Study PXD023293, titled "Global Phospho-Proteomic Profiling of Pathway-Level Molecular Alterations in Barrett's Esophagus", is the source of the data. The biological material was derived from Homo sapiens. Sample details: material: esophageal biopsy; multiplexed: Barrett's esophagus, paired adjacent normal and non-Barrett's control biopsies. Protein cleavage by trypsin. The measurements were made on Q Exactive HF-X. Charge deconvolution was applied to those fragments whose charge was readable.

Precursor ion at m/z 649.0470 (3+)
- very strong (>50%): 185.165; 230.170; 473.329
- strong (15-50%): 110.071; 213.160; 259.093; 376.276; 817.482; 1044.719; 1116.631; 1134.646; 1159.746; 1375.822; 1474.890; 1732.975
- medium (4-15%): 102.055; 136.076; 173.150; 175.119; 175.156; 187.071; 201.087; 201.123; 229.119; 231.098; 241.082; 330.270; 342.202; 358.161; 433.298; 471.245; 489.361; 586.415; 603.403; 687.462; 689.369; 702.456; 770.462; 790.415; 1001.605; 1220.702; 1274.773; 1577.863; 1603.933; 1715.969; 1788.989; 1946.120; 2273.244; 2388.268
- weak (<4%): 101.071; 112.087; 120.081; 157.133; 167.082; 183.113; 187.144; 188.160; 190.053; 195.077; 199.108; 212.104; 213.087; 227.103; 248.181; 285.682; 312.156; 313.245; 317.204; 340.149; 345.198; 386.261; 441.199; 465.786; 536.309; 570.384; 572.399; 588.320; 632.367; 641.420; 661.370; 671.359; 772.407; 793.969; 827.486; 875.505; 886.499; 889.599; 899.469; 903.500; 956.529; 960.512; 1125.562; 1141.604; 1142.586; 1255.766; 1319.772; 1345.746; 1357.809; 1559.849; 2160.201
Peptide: LVEEVTDDK(tmt)TLPK(tmt) (almost certain)
Modifications: a TMT 6/10/11-plex tag on K9 and a TMT 6/10/11-plex tag on K13
Theoretical neutral mass: 1944.1185 Da
Mass error: +0.3 ppm
Explained intensity: 64%
Bonds covered: 11 of 12
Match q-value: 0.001
Taxon: Homo sapiens
Stretches of unproven order: L1-V2
Labelled peaks:
y1 +K(tmt): 376.276
y2 +P: 473.329
y3 +L: 586.415
y4 +T: 687.462
y5 +K(tmt): 1044.719
y6 +D: 1159.746
y7 +D: 1274.773
y8 +T: 1375.822
y9 +V: 1474.890
y10 +E: 1603.933
y11 +E: 1732.975
b2 +LV: 213.160
b3 +E: 342.202
b4 +E: 471.245
b6 +VT: 671.359
y8-18: 1357.809
a2: 185.165
VT-18 internal: 183.113
VT internal: 201.123
VE internal: 229.119
EE-28 internal: 231.098
EE-18 internal: 241.082
EE internal: 259.093
VEE-18 internal: 340.149
VEE internal: 358.161
K(tmt)TL internal: 572.399
DDK(tmt) internal: 588.320
TDDK(tmt) internal: 689.369
immonium E: 102.055
whole tag: 230.170